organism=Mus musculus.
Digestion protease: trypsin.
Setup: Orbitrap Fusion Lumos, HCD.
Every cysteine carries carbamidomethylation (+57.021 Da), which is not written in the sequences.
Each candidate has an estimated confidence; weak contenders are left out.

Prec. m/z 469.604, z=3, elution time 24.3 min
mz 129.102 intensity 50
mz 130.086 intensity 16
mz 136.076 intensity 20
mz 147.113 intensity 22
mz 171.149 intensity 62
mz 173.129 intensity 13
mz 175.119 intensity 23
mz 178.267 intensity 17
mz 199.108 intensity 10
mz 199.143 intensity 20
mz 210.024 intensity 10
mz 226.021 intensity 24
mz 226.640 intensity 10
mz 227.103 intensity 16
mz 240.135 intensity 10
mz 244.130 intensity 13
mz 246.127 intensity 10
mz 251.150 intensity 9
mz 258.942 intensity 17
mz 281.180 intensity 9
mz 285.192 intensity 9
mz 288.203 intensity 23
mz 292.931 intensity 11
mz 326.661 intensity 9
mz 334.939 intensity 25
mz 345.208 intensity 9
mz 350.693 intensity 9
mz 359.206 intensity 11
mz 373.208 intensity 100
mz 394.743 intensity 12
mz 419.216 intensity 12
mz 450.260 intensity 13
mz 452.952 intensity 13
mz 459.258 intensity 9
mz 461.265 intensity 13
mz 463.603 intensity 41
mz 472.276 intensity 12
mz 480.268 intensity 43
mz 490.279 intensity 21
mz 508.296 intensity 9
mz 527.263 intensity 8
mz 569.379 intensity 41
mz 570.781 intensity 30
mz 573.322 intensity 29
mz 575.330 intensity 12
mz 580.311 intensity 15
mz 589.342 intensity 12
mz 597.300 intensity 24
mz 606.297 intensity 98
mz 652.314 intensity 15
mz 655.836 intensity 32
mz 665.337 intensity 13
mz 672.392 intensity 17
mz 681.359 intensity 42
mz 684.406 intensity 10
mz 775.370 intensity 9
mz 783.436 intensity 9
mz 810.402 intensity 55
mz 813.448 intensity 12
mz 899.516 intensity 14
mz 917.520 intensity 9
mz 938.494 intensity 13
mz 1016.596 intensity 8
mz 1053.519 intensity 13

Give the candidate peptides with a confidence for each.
{"EKLHVQVTVPEK": "99%"}

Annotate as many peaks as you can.
147.11 y1
373.21 y3
472.28 y4
573.32 y5
672.39 y6
899.52 y8
450.26 y8(2+)
575.33 y10(2+)
508.30 b4
129.10 y1-18
130.09 y1-17
783.44 y7-17
240.14 b2-18
490.28 b4-18
589.34 b5-18
359.21 b6-18(2+)
917.52 b8-18
459.26 b8-18(2+)
1016.60 b9-18
463.60 precursor-18(3+)

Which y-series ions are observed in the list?
y1, y3, y4, y5, y6, y8 and y10.

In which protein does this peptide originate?
Disintegrin and metalloproteinase domain-containing protein 2 (Adam2, Q60718), residues 27 to 38.

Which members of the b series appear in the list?
b4.

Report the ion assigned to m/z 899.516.
m/z 899.516 represents y8, namely the last 8 residues (VQVTVPEK), charge 1+.